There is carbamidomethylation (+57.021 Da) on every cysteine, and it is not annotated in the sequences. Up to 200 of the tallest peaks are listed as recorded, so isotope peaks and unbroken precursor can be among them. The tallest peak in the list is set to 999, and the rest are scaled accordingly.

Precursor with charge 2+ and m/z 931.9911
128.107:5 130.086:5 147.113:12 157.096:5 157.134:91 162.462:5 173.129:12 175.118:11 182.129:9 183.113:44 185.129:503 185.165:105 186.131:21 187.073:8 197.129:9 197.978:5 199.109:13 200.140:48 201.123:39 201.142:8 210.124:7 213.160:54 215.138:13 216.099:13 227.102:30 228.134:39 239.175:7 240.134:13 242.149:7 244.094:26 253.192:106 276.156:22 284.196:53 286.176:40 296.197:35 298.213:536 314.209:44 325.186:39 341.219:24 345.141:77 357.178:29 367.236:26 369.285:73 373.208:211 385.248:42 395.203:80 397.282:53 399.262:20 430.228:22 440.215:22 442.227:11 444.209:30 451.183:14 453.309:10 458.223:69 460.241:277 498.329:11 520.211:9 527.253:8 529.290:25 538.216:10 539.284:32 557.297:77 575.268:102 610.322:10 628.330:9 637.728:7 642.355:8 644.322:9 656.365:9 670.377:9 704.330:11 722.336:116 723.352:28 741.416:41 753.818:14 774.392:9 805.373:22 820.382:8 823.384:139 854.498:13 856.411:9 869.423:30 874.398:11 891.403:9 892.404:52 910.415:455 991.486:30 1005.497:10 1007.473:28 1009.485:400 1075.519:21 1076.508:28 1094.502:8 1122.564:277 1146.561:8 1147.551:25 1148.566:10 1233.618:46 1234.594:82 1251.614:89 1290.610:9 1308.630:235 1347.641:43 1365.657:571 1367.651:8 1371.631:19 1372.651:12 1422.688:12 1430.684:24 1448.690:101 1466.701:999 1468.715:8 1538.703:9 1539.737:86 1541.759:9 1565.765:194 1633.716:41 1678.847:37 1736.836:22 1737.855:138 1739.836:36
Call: LALVTGGEIVSTFDSPEK (confident)
Mods: none | Elemental formula: C83H135N19O29 | Theoretical neutral mass: 1861.9673 Da | Mass error: +0.2 ppm | Intensity explained: 79% | Bond coverage: 16 of 17 | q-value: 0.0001 | Protein's organism: Trichoplusia ni
Peak identities: 130.09 y1-NH3, 147.11 y1, 157.13 a2, 173.13 internal VT-CO, 183.11 internal VT-H2O, 185.13 b2, 185.17 internal LV-CO, 186.13 b2 13C, 187.07 internal GE, 199.11 internal PE-CO, 201.12 internal VT, 213.16 internal LV, 216.10 internal TGG, 227.10 internal PE, 244.09 internal GGE, 276.16 y2, 284.20 internal ALV, 296.20 internal LVT-H2O, 298.21 b3, 314.21 internal LVT, 345.14 internal TGGE, 357.18 internal GGEI, 369.29 a4, 373.21 y3, 385.25 internal ALVT, 397.28 b4, 442.23 y4-H2O, 451.18 internal STFD, 460.24 y4, 498.33 b5, 575.27 y5, 704.33 y6-H2O, 722.34 y6, 741.42 b8, 805.37 y7-H2O, 823.38 y7, 854.50 b9, 892.40 y8-H2O, 910.42 y8, 1009.49 y9, 1122.56 y10, 1234.59 y11-NH3, 1251.61 y11, 1308.63 y12, 1347.64 y13-H2O, 1365.66 y13, 1448.69 y14-H2O, 1466.70 y14, 1565.77 y15, 1678.85 y16

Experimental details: Species in the dataset: Spodoptera frugiperda and Trichoplusia ni. Recorded for this sample: strain: High Five; material: cells; extract: tryptic peptides, high pH reversed-phase prefractionated; method: MaxQuant Andromeda peak list, HCD FTMS. Protease for the digest: trypsin. Peaks come from MaxQuant's processed lists, in which most multiply charged fragments are given as 1+.